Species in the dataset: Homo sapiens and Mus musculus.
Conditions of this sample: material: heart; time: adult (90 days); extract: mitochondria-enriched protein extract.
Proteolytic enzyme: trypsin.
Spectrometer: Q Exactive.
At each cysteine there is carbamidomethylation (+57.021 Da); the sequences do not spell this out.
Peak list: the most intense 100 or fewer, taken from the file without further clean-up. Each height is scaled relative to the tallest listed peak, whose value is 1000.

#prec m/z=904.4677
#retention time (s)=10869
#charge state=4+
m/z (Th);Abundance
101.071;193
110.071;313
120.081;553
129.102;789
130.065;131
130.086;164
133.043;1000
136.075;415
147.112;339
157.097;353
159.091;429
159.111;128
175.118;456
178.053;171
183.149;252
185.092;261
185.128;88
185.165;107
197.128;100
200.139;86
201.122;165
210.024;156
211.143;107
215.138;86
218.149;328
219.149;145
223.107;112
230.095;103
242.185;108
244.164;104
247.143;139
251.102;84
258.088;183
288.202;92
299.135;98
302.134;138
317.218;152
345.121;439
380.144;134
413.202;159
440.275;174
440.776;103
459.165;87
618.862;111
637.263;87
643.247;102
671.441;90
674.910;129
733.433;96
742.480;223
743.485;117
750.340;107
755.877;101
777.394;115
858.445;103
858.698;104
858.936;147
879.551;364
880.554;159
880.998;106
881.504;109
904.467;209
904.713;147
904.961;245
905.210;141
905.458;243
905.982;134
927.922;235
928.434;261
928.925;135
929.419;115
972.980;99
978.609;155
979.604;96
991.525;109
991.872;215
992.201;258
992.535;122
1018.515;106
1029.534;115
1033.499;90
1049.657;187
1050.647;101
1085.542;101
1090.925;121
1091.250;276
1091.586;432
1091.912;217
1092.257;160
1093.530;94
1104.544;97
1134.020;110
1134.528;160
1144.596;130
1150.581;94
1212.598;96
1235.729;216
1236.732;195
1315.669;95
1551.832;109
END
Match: SPCPSNPIQRPAYQGSNPISDIWAVHALQIVAK
Match confidence: 90%
Also possible: none
Modifications: only the fixed ones
Chemical formula: C161H252N46O47S
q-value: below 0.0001
Source protein: Hydroxyacid-oxoacid transhydrogenase, mitochondrial (Adhfe1, Q8R0N6)
Species: Mus musculus
Residues whose order the peaks leave open: S1-P2, P4-S5, P7-N17, P18-D21, L28-I30
Peak assignments:
133.043: imm. C(cam)
129.102: y1-H2O
345.121: b3
159.091: imm. W
136.075: imm. Y
879.551: y8
157.097: a2
147.112: y1
218.149: y2
110.071: imm. H
185.092: b2
904.961: parent^4 iso2
927.922: b17^2
742.480: y7
1235.729: y11
904.467: parent^4
1236.732: y11 iso1
101.071: imm. Q
1049.657: y10
440.275: y8^2
201.122: y2-NH3
130.086: y1-NH3
1134.528: b21^2 iso1
880.554: y8 iso1
413.202: int PISD
978.609: y9
317.218: y3
904.713: parent^4 iso1
905.210: parent^4 iso3
674.910: y12^2
159.111: y3^2
1090.925: y30^3
743.485: y7 iso1
1029.534: y28^3
1134.020: b21^2
881.504: y16^2 iso1
991.525: y27^3
880.998: y16^2
858.698: y31^4 iso1
858.445: y31^4
440.776: y8^2 iso1
643.247: b6
299.135: int PSN
979.604: y9 iso1
671.441: y6
459.165: int CPSN
200.139: y2-H2O